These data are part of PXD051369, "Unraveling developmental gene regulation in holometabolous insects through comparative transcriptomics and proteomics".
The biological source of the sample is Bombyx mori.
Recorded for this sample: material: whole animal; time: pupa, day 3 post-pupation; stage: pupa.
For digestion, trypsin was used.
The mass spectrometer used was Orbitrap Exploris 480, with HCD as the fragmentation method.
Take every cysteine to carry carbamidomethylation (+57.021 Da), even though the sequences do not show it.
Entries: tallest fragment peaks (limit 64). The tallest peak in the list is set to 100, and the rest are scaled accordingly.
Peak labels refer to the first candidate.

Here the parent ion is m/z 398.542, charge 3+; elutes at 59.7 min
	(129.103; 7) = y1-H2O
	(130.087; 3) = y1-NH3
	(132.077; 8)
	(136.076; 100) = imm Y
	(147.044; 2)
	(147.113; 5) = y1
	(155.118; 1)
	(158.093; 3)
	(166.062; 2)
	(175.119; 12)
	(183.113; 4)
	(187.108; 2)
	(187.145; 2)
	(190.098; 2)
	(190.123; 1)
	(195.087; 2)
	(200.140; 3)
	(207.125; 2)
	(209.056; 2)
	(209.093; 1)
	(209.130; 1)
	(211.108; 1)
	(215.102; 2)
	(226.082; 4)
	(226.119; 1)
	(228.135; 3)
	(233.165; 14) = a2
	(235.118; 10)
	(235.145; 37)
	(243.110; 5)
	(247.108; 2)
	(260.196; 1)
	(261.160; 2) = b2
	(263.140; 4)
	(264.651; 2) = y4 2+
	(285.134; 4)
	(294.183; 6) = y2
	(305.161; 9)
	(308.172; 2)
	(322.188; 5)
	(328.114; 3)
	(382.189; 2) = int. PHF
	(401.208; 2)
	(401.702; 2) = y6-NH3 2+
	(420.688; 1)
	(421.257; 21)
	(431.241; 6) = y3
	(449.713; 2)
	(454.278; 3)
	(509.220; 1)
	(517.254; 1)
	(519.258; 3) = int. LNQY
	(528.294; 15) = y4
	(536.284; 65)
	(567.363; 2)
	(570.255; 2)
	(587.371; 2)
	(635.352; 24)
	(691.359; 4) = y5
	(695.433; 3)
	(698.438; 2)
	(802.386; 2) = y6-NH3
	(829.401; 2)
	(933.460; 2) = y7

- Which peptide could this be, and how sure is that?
  FLNQYPHFK (0.99)